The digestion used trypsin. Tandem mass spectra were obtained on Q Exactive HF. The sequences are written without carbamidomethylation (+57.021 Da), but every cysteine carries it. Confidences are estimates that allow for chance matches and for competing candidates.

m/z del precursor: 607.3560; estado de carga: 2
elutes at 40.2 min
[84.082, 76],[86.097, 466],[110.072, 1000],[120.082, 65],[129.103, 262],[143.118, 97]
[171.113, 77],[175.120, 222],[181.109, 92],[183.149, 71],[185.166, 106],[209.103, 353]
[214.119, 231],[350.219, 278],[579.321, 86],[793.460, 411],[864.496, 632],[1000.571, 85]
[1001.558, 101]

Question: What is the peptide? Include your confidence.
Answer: VLHATILQYR [secure]

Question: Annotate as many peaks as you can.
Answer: imm. H = 110.072 | y(7) = 864.496 | imm. L/I = 86.097 | y(6) = 793.460 | int HA = 209.103 | b(3) = 350.219 | y(1) = 175.120 | a(2) = 185.166 | y(8) = 1001.558 | int HA-CO = 181.109 | y(4) = 579.321

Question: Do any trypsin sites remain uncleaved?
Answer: It has none.